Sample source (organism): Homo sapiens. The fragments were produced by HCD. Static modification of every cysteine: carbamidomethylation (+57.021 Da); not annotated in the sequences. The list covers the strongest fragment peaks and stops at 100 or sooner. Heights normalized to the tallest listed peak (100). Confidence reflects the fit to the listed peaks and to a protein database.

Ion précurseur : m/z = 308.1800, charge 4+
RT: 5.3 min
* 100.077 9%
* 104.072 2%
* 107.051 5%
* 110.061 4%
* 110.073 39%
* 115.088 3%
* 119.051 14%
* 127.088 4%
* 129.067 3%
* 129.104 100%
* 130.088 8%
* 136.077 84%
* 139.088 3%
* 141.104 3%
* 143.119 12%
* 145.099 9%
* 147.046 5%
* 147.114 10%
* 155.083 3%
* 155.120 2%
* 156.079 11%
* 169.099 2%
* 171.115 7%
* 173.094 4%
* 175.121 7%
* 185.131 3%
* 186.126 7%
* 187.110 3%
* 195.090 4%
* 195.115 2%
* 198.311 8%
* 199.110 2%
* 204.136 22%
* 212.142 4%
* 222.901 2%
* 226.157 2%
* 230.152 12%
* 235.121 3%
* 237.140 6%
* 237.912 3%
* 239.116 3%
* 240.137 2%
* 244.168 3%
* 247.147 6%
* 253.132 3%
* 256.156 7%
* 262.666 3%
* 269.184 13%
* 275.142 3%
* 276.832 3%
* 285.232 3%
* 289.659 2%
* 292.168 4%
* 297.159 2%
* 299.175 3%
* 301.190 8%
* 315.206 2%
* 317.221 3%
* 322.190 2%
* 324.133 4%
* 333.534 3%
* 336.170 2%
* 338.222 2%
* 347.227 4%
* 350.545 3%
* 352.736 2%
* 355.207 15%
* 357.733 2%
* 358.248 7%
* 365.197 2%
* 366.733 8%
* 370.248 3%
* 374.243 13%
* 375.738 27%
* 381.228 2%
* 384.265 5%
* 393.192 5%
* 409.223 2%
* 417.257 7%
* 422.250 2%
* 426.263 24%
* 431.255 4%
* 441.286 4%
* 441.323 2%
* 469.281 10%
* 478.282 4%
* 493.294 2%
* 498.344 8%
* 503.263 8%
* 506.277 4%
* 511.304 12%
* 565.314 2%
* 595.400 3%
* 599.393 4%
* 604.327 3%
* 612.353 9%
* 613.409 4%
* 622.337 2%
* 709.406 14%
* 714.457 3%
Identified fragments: y(1) +K 147.114, y(2) +G 204.136, y(3) +I 317.221, y(4) +G 374.243, y(5) +H 511.304, y(5)(2+) 256.156, y(6) +T 612.353, y(7) +P 709.406, y(7)(2+) 355.207, y(7)(3+) 237.140, b(2) +YK 292.168, y(1)-18 129.104, y(1)-17 130.088, y(2)-18 186.126, y(2)-17 187.110, b(2)-17 275.142, internal PTH 336.170, internal KTK 358.248, internal HGIG 365.197, internal PTHG 393.192, internal THGI 409.223, internal PTHGI 506.277, immonium H 110.073, immonium Y 136.077
Candidate: YKTKPTHGIGK
Conf.: 0.99
Next best: -
PTMs: none
Monoisotopic mass: 1228.6928 Da
Matched intensity: 50%
Species: Homo sapiens
Observed mass: 1228.691 Da
Order not fixed by the main ion series: Y1-K2, T3-K4